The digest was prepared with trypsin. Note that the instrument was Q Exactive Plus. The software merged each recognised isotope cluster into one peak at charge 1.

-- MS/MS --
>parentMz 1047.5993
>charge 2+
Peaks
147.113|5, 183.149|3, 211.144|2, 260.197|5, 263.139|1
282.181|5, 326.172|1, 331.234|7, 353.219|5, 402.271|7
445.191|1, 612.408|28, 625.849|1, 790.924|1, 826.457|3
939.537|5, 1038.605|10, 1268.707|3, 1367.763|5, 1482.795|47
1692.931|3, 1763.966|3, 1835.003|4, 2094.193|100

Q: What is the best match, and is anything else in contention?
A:
- RASGLGANVIVTEVDPIAALK (confident, 99%)

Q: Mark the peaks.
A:
ion	m/z
y1	147.11
y2	260.20
y3	331.23
y4	402.27
y6	612.41
b9	826.46
b10	939.54
b11	1038.61
b13	1268.71
b14	1367.76
b15	1482.80
b17	1692.93
b18	1763.97
b19	1835.00
b13-H2O²⁺	625.85
parent	2094.19
int PI-CO	183.15
int PI	211.14
int PIA	282.18
int DPI	326.17
int PIAA	353.22
int TEVD	445.19

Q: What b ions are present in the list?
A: b9, b10, b11, b13, b14, b15, b17, b18 and b19.

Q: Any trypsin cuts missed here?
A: The peptide has 1, after R1.

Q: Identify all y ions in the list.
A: y1, y2, y3, y4 and y6.

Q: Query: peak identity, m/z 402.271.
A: The ion y4 accounts for m/z 402.271: the last 4 residues (AALK), charge 1+.